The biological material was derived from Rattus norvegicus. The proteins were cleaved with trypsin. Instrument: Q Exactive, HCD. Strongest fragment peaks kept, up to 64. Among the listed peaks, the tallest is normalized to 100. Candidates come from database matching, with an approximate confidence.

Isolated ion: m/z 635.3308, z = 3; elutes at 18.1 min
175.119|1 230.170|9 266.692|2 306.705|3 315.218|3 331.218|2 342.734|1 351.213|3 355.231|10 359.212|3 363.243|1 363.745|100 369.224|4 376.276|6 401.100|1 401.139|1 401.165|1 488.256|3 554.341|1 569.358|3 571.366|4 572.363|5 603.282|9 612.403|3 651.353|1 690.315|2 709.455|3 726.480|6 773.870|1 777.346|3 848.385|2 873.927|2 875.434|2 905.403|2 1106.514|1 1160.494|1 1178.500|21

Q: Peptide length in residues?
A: The peptide has 14 residues.

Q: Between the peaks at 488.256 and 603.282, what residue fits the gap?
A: The difference is 115.026, which corresponds to aspartate (D), residue mass 115.027.

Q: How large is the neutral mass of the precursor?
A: 1902.971 Da, found by subtracting 1.00728 from the m/z and multiplying the difference by 3.

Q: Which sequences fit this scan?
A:
#1 [TMT6plex]-EEDSSAGTGDPPRK[TMT6plex] [0.99]

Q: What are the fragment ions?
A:
- y(4) 2+, 363.745
- b(10), 1178.500
- y(4)-NH3 2+, 355.231
- b(3), 603.282
- cleaved tag, 230.170
- y(4), 726.480
- y(1), 376.276
- y(3)-NH3, 612.403
- b(5), 777.346
- y(3)-NH3 2+, 306.705
- internal PPR, 351.213
- y(3) 2+, 315.218
- b(1), 359.212
- y(4)-NH3, 709.455
- b(2), 488.256
- b(4), 690.315
- b(6), 848.385
- b(7), 905.403
- y(2) 2+, 266.692
- a(1), 331.218
- y(11) 2+, 651.353
- b(10)-H2O, 1160.494

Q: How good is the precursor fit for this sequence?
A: Against the calculated m/z of 635.3302, the error is +0.9 ppm.

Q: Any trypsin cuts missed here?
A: Missed cleavages: 1; C-terminal to R13.

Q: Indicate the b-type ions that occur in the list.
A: b1, b2, b3, b4, b5, b6, b7 and b10.

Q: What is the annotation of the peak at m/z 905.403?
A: The signal at m/z 905.403 corresponds to b(7), namely the first 7 residues (EEDSSAG), charge 1+.